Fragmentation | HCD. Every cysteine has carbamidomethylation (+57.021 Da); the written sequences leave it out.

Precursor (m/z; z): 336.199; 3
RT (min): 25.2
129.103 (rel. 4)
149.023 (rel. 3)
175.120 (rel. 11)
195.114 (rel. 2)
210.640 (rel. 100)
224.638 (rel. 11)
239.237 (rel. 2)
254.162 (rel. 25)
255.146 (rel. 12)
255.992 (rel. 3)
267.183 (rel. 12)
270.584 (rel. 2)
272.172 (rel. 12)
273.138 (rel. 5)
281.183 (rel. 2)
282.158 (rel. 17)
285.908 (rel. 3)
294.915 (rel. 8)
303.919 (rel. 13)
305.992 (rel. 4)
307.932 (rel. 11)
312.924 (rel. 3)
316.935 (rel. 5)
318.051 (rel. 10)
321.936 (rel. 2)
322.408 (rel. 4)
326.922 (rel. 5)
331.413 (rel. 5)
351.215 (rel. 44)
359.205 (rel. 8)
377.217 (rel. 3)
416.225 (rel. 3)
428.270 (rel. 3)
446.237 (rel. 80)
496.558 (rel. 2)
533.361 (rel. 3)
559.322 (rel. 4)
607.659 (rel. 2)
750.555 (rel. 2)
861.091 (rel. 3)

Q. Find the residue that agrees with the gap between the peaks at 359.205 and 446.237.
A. The distance between the peaks is 87.032, which fits the residue mass of serine (S), 87.032.

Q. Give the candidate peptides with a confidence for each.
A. PRPPISSPR
Probability correct: 0.99
Competing matches: none close

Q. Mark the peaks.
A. 175.120 (y1), 272.172 (y2), 359.205 (y3), 446.237 (y4), 559.322 (y5), 377.217 (y7++), 254.162 (b2), 351.215 (b3), 224.638 (b4++), 281.183 (b5++), 255.146 (y2-NH3), 195.114 (int(PP))